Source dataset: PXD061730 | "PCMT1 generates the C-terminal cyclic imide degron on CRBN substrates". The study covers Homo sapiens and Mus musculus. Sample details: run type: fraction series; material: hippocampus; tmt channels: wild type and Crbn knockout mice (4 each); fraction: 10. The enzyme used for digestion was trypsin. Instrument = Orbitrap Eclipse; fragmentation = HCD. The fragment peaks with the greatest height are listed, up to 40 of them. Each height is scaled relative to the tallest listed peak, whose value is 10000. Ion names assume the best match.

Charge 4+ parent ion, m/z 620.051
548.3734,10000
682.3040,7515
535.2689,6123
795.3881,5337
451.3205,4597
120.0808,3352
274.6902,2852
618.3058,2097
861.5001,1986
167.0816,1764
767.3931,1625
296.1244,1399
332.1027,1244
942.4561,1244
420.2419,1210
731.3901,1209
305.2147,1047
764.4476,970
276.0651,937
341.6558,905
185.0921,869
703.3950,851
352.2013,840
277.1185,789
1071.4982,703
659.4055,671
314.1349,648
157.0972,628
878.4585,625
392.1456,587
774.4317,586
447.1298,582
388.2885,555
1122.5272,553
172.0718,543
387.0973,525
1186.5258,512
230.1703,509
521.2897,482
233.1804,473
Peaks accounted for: imm(F) at 120.08 | int(PS-28) at 157.10 | int(PS-18) at 167.08 | int(GN) at 172.07 | int(PS) at 185.09 | y2^2+ at 274.69 | int(DC[Carbamidomethyl]) at 276.07 | int(FE) at 277.12 | int(PSE-18) at 296.12 | tag ion at 305.21 | int(PSE) at 314.13 | int(C[Carbamidomethyl]GN) at 332.10 | int(FED) at 392.15 | b1 at 420.24 | int(DC[Carbamidomethyl]GN) at 447.13 | y1 at 451.32 | b2 at 535.27 | y2 at 548.37 | b3-64 at 618.31 | y3-18 at 659.41 | b3 at 682.30 | b4-64 at 731.39 | y4 at 764.45 | a4 at 767.39 | b4 at 795.39 | y5 at 861.50 | b5-64 at 878.46 | b5 at 942.46 | b6 at 1071.50 | b7-64 at 1122.53 | b7 at 1186.53
Ranked matches: {"[TMTpro]-DDM[Oxidation]IFEDC[Carbamidomethyl]GNVPSEPK[TMTpro]": "very high"}
Mods: a TMTpro tag on the N-terminus, oxidation on M3, carbamidomethylation on C8 and a TMTpro tag on K16
Matched intensity: 92%
Cleavages seen: 11 of 15
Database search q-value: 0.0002
Taxon: Mus musculus
Neutral mass: 2476.175 Da
Residues whose order the peaks leave open: C8-V11, S13-E14